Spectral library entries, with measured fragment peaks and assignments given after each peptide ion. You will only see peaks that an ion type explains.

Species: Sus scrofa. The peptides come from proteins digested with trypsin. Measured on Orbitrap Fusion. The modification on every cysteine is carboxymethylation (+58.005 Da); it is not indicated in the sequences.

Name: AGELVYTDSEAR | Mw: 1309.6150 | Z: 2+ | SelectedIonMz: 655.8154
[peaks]
productMz 129.067 | int 106 | ann b2
productMz 136.077 | int 29 | ann imm(Y)
productMz 159.078 | int 11 | ann internal GE-CO
productMz 175.121 | int 54 | ann y1
productMz 185.167 | int 39 | ann internal LV-CO
productMz 187.073 | int 50 | ann internal GE
productMz 213.163 | int 20 | ann internal LV
productMz 215.142 | int 35 | ann internal EL-CO
productMz 230.116 | int 26 | ann a3
productMz 243.137 | int 80 | ann internal EL
productMz 246.159 | int 73 | ann y2
productMz 258.112 | int 331 | ann b3
productMz 300.160 | int 94 | ann internal GEL
productMz 343.202 | int 87 | ann a4
productMz 353.187 | int 13 | ann b4-H2O
productMz 371.197 | int 185 | ann b4
productMz 399.227 | int 18 | ann internal GELV
productMz 442.271 | int 49 | ann a5
productMz 462.237 | int 185 | ann y4
productMz 470.267 | int 40 | ann b5
productMz 560.233 | int 11 | ann y5-NH3
productMz 577.266 | int 89 | ann y5
productMz 678.314 | int 252 | ann y6
productMz 823.371 | int 48 | ann y7-H2O
productMz 841.379 | int 999 | ann y7
productMz 922.432 | int 17 | ann y8-H2O
productMz 940.448 | int 429 | ann y8
productMz 1053.533 | int 96 | ann y9
Est. probability: 99%